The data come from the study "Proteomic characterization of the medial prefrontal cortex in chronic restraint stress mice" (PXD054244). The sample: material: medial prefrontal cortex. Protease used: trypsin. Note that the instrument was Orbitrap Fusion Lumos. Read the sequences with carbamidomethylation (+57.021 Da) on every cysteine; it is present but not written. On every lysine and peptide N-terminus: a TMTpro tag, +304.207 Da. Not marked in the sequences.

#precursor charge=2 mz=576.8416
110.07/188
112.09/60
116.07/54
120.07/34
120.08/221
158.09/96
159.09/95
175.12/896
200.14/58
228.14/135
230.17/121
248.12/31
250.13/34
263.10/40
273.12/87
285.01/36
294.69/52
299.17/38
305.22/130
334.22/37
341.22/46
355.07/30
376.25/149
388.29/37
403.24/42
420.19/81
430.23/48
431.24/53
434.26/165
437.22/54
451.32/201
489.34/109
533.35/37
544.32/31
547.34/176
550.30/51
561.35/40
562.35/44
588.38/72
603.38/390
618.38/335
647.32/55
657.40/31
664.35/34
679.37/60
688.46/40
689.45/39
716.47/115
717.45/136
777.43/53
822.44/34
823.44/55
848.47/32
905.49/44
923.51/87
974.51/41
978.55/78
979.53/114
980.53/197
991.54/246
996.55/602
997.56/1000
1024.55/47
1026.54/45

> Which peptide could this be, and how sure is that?
ALNIFDR
Confidence: confident
Alternative assignments: none found

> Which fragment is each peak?
y1 +R (175.12), y3 +FD (437.22), y4 +I (550.30), y5 +N (664.35), y6 +L (777.43), b1 +A (376.25), b2 +L (489.34), b3 +N (603.38), b4 +I (716.47), y1-17 (158.09), y2-17 (273.12), y3-17 (420.19), y5-17 (647.32), int LNI (341.22), imm. R-17 (112.09), imm. F (120.08), whole tag (305.22)

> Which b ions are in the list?
b1, b2, b3 and b4.

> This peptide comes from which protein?
Arginine-hydroxylase NDUFAF5, mitochondrial (Ndufaf5, A2APY7), residues 43 to 49.

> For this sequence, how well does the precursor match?
Calculated m/z: 576.8385; error: +5.5 ppm.

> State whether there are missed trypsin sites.
The peptide contains none.